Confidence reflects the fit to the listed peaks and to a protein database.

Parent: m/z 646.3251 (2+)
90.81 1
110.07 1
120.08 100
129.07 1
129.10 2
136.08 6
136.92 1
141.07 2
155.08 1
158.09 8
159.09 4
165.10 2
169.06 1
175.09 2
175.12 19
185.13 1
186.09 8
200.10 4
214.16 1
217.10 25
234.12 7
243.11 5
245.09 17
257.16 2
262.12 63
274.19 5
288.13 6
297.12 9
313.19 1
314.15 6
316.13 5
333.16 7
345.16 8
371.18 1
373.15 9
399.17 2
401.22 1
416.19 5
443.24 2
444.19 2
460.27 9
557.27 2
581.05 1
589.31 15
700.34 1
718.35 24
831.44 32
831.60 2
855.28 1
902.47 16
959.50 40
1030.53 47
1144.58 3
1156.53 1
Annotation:
* 175.12 = y1
* 274.19 = y2
* 460.27 = y3
* 589.31 = y4
* 718.35 = y5
* 831.44 = y6
* 902.47 = y7
* 959.50 = y8
* 1030.53 = y9
* 1144.58 = y10
* 262.12 = b2
* 333.16 = b3
* 158.09 = y1-NH3
* 257.16 = y2-NH3
* 443.24 = y3-NH3
* 700.34 = y5-H2O
* 245.09 = b2-NH3
* 316.13 = b3-NH3
* 373.15 = b4-NH3
* 444.19 = b5-NH3
* 557.27 = b6-NH3
* 234.12 = a2
* 129.07 = internal AG
* 185.13 = internal AL
* 186.09 = internal NA
* 200.10 = internal AGA
* 243.11 = internal NAG
* 313.19 = internal AGAL
* 314.15 = internal NAGA
* 120.08 = imm. F
* 159.09 = imm. W
Top candidate: FNAGALEEWVR
Chance of being right: 99%
Mods: none
Elemental formula: C59H86N16O17
Monoisotopic mass: 1290.6357 Da
Mass error: -0.0 ppm
Bonds covered: 10 of 10
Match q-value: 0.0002

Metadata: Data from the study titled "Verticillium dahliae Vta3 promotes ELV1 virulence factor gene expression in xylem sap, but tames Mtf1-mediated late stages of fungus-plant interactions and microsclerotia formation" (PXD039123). Sample origin: Verticillium dahliae JR2. Sample conditions: strain: JR2; material: mycelium; medium: potato dextrose medium; time: 5 days growth; extract: GFP-Trap pull-down eluate. Digestion of the proteins employed trypsin. The experiment used Q Exactive HF as its mass spectrometer. The peak lists were processed by MaxQuant, which moves fragments of known charge to their 1+ m/z.